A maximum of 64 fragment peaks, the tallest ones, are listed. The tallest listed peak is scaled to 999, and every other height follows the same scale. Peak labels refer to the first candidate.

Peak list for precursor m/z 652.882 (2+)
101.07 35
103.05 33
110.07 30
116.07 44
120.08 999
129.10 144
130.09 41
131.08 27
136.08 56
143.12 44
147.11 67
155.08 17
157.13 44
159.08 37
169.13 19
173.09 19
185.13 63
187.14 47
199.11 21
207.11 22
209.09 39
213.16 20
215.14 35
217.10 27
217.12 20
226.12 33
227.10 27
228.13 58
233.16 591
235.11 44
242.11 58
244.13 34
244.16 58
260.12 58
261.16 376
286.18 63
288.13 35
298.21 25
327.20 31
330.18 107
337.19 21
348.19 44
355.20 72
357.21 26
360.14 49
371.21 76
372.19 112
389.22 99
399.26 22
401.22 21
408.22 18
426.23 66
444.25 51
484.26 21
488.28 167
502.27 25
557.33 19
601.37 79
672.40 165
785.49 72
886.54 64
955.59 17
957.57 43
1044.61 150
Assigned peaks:
| m/z | ion |
|---|---|
| 147.11 | y1 +K |
| 389.22 | y3 +QN |
| 488.28 | y4 +V |
| 601.37 | y5 +I |
| 672.40 | y6 +A |
| 785.49 | y7 +I |
| 886.54 | y8 +T |
| 957.57 | y9 +A |
| 261.16 | b2 +LF |
| 348.19 | b3 +S |
| 1044.61 | b10 |
| 129.10 | y1-H2O |
| 130.09 | y1-NH3 |
| 244.13 | y2-NH3 |
| 371.21 | y3-H2O |
| 372.19 | y3-NH3 |
| 330.18 | b3-H2O |
| 401.22 | b4-H2O |
| 502.27 | b5-H2O |
| 233.16 | a2 |
| 131.08 | int. SA-CO |
| 155.08 | int. AT-H2O |
| 157.13 | int. IA-CO |
| 159.08 | int. SA |
| 173.09 | int. AT |
| 185.13 | int. IA |
| 187.14 | int. TI-CO |
| 207.11 | int. FS-CO |
| 213.16 | int. IV |
| 215.14 | int. TI |
| 217.10 | int. FS-H2O |
| 228.13 | int. VQ |
| 235.11 | int. FS |
| 242.11 | int. SAT-H2O |
| 260.12 | int. SAT |
| 286.18 | int. ATI |
| 298.21 | int. IAI |
| 357.21 | int. ATIA |
| 399.26 | int. TIAI |
| 101.07 | immonium Q |
| 120.08 | immonium F |
Possible sequences:
1. LFSATIAIVQNK, secure, 99%
Formula: C60H101N15O17
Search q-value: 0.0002
Protein match: Replication initiation protein RepA (pA2, Q0K5B7)
Protein positions: 196-207
Measured neutral mass: 1303.749 Da

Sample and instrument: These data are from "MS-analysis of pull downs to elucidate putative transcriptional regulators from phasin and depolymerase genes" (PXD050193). Species: Cupriavidus necator H16. Experimental condition: strain: Re2058/pCB113 (derived from H16); material: promoter pull-down eluate from crude protein extract; medium: mineral salts medium with canola oil and urea; treatment: promoter DNA pull-down. The proteins were cleaved with trypsin. Data acquired on Q Exactive HF. Multiply charged fragments may be listed at their singly charged m/z, since the data were charge-deconvoluted.